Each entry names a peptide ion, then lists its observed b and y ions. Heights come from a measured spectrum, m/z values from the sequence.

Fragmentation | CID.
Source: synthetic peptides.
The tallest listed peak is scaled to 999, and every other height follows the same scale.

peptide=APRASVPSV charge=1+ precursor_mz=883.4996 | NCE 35
(302.171, 52) (y3)
(325.198, 120) (b3)
(396.235, 63) (b4)
(401.239, 14) (y4)
(483.267, 136) (b5)
(559.309, 12) (y6)
(582.336, 516) (b6)
(679.389, 30) (b7)
(715.410, 999) (y7)
(766.421, 277) (b8)
(812.462, 78) (y8)

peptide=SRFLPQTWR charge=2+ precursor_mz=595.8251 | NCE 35
(175.119, 59) (y1)
(244.140, 139) (b2)
(301.176, 10) (b5 2+)
(344.182, 121) (y5 2+)
(361.198, 69) (y2)
(365.206, 6) (b6 2+)
(391.209, 70) (b3)
(400.724, 10) (y6 2+)
(415.730, 19) (b7 2+)
(462.246, 58) (y3)
(474.259, 5) (y7 2+)
(504.293, 357) (b4)
(508.769, 9) (b8 2+)
(552.309, 59) (y8 2+)
(590.305, 18) (y4)
(601.346, 8) (b5)
(687.357, 999) (y5)
(729.404, 176) (b6)
(800.441, 271) (y6)
(830.452, 217) (b7)
(947.510, 627) (y7)
(1016.531, 220) (b8)

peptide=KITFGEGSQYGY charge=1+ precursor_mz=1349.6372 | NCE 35
(402.166, 17) (y3)
(490.302, 25) (b4)
(530.225, 42) (y4)
(547.324, 53) (b5)
(617.257, 18) (y5)
(674.278, 31) (y6)
(676.366, 298) (b6)
(733.388, 118) (b7)
(803.321, 51) (y7)
(820.420, 225) (b8)
(860.342, 272) (y8)
(948.479, 521) (b9)
(1007.411, 199) (y9)
(1108.458, 190) (y10)
(1111.542, 999) (b10)
(1168.563, 340) (b11)
(1221.542, 36) (y11)

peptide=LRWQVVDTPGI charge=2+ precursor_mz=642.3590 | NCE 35
(189.123, 7) (y2)
(270.192, 26) (b2)
(286.176, 804) (y3)
(342.203, 1) (b5 2+)
(387.224, 187) (y4)
(391.737, 2) (b6 2+)
(449.251, 3) (b7 2+)
(456.272, 10) (b3)
(499.775, 36) (b8 2+)
(502.251, 76) (y5)
(548.301, 56) (b9 2+)
(576.812, 159) (b10 2+)
(584.330, 102) (b4)
(585.817, 9) (y10 2+)
(601.319, 201) (y6)
(683.399, 315) (b5)
(700.388, 70) (y7)
(782.467, 409) (b6)
(828.446, 7) (y8)
(897.494, 233) (b7)
(998.542, 999) (b8)
(1014.525, 46) (y9)
(1152.616, 13) (b10)
(1170.627, 2) (y10)

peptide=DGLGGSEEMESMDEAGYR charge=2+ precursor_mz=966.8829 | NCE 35
(286.140, 10) (b3)
(338.182, 64) (y2)
(343.161, 17) (b4)
(395.204, 213) (y3)
(400.183, 28) (b5)
(466.241, 233) (y4)
(487.215, 37) (b6)
(529.216, 1) (y9 2+)
(594.737, 12) (y10 2+)
(595.283, 212) (y5)
(616.257, 42) (b7)
(659.258, 9) (y11 2+)
(710.310, 415) (y6)
(723.779, 21) (y12 2+)
(745.300, 201) (b8)
(767.295, 15) (y13 2+)
(795.806, 43) (y14 2+)
(824.317, 349) (y15 2+)
(841.351, 294) (y7)
(876.340, 221) (b9)
(880.859, 89) (y16 2+)
(909.369, 214) (y17 2+)
(928.383, 999) (y8)
(1005.383, 294) (b10)
(1057.426, 617) (y9)
(1092.415, 124) (b11)
(1188.466, 529) (y10)
(1223.455, 86) (b12)
(1317.509, 309) (y11)
(1338.482, 94) (b13)
(1446.551, 141) (y12)
(1467.525, 110) (b14)
(1533.583, 92) (y13)
(1538.562, 121) (b15)
(1590.605, 84) (y14)
(1595.584, 23) (b16)
(1647.626, 80) (y15)
(1758.647, 55) (b17)
(1760.710, 9) (y16)

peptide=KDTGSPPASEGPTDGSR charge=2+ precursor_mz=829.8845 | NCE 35
(244.129, 21) (b2)
(319.172, 256) (y3)
(345.177, 27) (b3)
(402.198, 9) (b4)
(409.686, 15) (y8 2+)
(434.199, 15) (y4)
(453.202, 44) (y9 2+)
(485.727, 8) (b10 2+)
(489.230, 162) (b5)
(537.247, 41) (y11 2+)
(562.765, 4) (b12 2+)
(585.773, 360) (y12 2+)
(586.283, 360) (b6)
(613.288, 6) (b13 2+)
(629.289, 24) (y13 2+)
(632.300, 93) (y6)
(683.336, 19) (b7)
(689.321, 348) (y7)
(742.829, 8) (b16 2+)
(754.373, 58) (b8)
(765.837, 107) (y16 2+)
(818.364, 85) (y8)
(905.396, 117) (y9)
(970.448, 155) (b10)
(976.433, 76) (y10)
(1027.469, 31) (b11)
(1073.486, 193) (y11)
(1170.539, 999) (y12)
(1257.571, 63) (y13)
(1314.592, 114) (y14)
(1340.596, 283) (b14)
(1397.618, 10) (b15)
(1415.640, 111) (y15)

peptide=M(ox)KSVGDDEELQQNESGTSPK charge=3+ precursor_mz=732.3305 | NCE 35
(244.166, 194) (y2)
(245.137, 39) (y5 2+)
(260.133, 15) (b5 2+)
(276.138, 83) (b2)
(331.198, 463) (y3)
(353.174, 26) (y7 2+)
(363.170, 24) (b3)
(375.160, 41) (b7 2+)
(410.196, 33) (y8 2+)
(432.245, 79) (y4)
(439.682, 42) (b8 2+)
(462.238, 95) (b4)
(474.225, 170) (y9 2+)
(489.267, 299) (y5)
(504.203, 310) (b9 2+)
(519.260, 26) (b5)
(538.254, 439) (y10 2+)
(560.745, 409) (b10 2+)
(576.299, 607) (y6)
(594.796, 291) (y11 2+)
(624.774, 762) (b11 2+)
(634.286, 128) (b6)
(659.318, 118) (y12 2+)
(688.804, 535) (b12 2+)
(705.341, 557) (y7)
(723.839, 189) (y13 2+)
(745.825, 127) (b13 2+)
(749.313, 133) (b7)
(781.352, 39) (y14 2+)
(810.346, 525) (b14 2+)
(819.384, 999) (y8)
(838.866, 35) (y15 2+)
(853.862, 232) (b15 2+)
(867.377, 111) (y16 2+)
(878.356, 148) (b8)
(916.911, 58) (y17 2+)
(932.897, 778) (b17 2+)
(947.443, 933) (y9)
(960.427, 82) (y18 2+)
(976.413, 601) (b18 2+)
(1007.399, 504) (b9)
(1024.474, 37) (y19 2+)
(1024.939, 37) (b19 2+)
(1075.501, 525) (y10)
(1120.483, 404) (b10)
(1188.585, 81) (y11)
(1248.541, 177) (b11)
(1317.628, 35) (y12)
(1376.600, 26) (b12)
(1446.671, 1) (y13)
(1490.643, 3) (b13)

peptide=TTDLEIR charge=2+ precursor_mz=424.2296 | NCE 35
(175.119, 178) (y1)
(203.103, 336) (b2)
(265.668, 1) (y4 2+)
(288.203, 133) (y2)
(318.130, 85) (b3)
(323.182, 11) (y5 2+)
(373.706, 31) (y6 2+)
(417.246, 135) (y3)
(431.214, 25) (b4)
(530.330, 152) (y4)
(560.256, 45) (b5)
(645.357, 999) (y5)
(673.340, 23) (b6)
(746.404, 38) (y6)

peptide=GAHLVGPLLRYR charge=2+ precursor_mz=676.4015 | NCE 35
(266.125, 767) (b3)
(268.153, 13) (b6 2+)
(338.182, 150) (y2)
(373.221, 9) (b8 2+)
(379.209, 797) (b4)
(409.256, 15) (y6 2+)
(437.767, 55) (y7 2+)
(478.277, 741) (b5)
(487.301, 87) (y8 2+)
(494.283, 68) (y3)
(535.299, 323) (b6)
(543.843, 216) (y9 2+)
(589.346, 50) (b11 2+)
(607.367, 66) (y4)
(612.372, 403) (y10 2+)
(632.352, 39) (b7)
(647.891, 205) (y11 2+)
(720.452, 12) (y5)
(745.436, 38) (b8)
(817.504, 500) (y6)
(858.520, 644) (b9)
(874.526, 999) (y7)
(973.594, 550) (y8)
(1014.621, 172) (b10)
(1086.678, 174) (y9)
(1177.684, 285) (b11)
(1223.737, 12) (y10)

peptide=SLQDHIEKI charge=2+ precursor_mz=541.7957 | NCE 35
(201.123, 141) (b2)
(260.197, 251) (y2)
(291.138, 2) (b5 2+)
(320.195, 11) (y5 2+)
(329.182, 41) (b3)
(377.708, 18) (y6 2+)
(389.239, 168) (y3)
(441.738, 311) (y7 2+)
(444.209, 61) (b4)
(476.248, 999) (b8 2+)
(498.280, 310) (y8 2+)
(502.324, 148) (y4)
(581.268, 103) (b5)
(639.382, 221) (y5)
(694.352, 240) (b6)
(754.409, 284) (y6)
(823.394, 921) (b7)
(882.468, 295) (y7)
(951.489, 163) (b8)

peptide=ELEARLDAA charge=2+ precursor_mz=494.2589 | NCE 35
(161.092, 87) (y2)
(243.134, 84) (b2)
(273.156, 14) (y5 2+)
(276.119, 97) (y3)
(300.161, 49) (b5 2+)
(372.177, 72) (b3)
(373.196, 87) (y7 2+)
(389.203, 75) (y4)
(414.217, 167) (b7 2+)
(443.214, 31) (b4)
(449.735, 999) (b8 2+)
(545.304, 154) (y5)
(599.315, 44) (b5)
(616.341, 199) (y6)
(712.399, 48) (b6)
(745.384, 187) (y7)
(827.426, 100) (b7)
(858.468, 6) (y8)
(898.463, 31) (b8)

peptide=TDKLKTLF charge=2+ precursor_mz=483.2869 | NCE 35
(166.086, 300) (y1)
(217.082, 190) (b2)
(279.170, 142) (y2)
(311.202, 3) (y5 2+)
(344.205, 28) (b6 2+)
(345.177, 139) (b3)
(375.250, 999) (y6 2+)
(380.218, 46) (y3)
(400.747, 682) (b7 2+)
(432.763, 235) (y7 2+)
(458.261, 325) (b4)
(508.313, 332) (y4)
(586.356, 264) (b5)
(621.397, 574) (y5)
(687.404, 114) (b6)
(749.492, 364) (y6)
(800.488, 340) (b7)
(864.519, 26) (y7)

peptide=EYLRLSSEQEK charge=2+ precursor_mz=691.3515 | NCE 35
(276.155, 95) (y2)
(293.113, 51) (b2)
(381.711, 14) (b6 2+)
(404.214, 108) (y3)
(406.197, 3) (b3)
(488.757, 22) (y8 2+)
(489.748, 19) (b8 2+)
(533.257, 59) (y4)
(545.299, 106) (y9 2+)
(553.777, 49) (b9 2+)
(562.298, 188) (b4)
(618.299, 86) (b10 2+)
(620.289, 173) (y5)
(626.830, 999) (y10 2+)
(675.382, 133) (b5)
(707.321, 205) (y6)
(762.414, 233) (b6)
(820.405, 229) (y7)
(849.446, 159) (b7)
(976.506, 94) (y8)
(978.489, 709) (b8)
(1089.590, 65) (y9)
(1106.548, 498) (b9)
(1235.590, 697) (b10)
(1252.653, 23) (y10)

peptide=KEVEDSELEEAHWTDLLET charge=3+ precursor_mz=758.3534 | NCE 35
(249.108, 21) (y2)
(258.145, 6) (b2)
(301.145, 6) (b5 2+)
(357.213, 8) (b3)
(362.192, 14) (y3)
(409.182, 5) (b7 2+)
(475.276, 6) (y4)
(486.256, 12) (b4)
(530.246, 10) (b9 2+)
(543.267, 12) (y9 2+)
(590.303, 26) (y5)
(594.767, 28) (b10 2+)
(601.283, 29) (b5)
(630.286, 20) (b11 2+)
(672.309, 27) (y11 2+)
(688.315, 44) (b6)
(691.351, 31) (y6)
(698.815, 230) (b12 2+)
(728.851, 142) (y12 2+)
(791.855, 26) (b13 2+)
(793.373, 20) (y13 2+)
(817.357, 40) (b7)
(842.378, 37) (b14 2+)
(877.430, 29) (y7)
(894.402, 29) (y15 2+)
(899.892, 162) (b15 2+)
(930.441, 25) (b8)
(956.434, 518) (b16 2+)
(958.923, 36) (y16 2+)
(1008.458, 21) (y17 2+)
(1012.976, 999) (b17 2+)
(1059.484, 16) (b9)
(1077.497, 265) (b18 2+)
(1085.526, 5) (y9)
(1188.527, 10) (b10)
(1214.569, 3) (y10)
(1259.564, 9) (b11)
(1343.611, 1) (y11)
(1396.623, 3) (b12)
(1798.777, 1) (b15)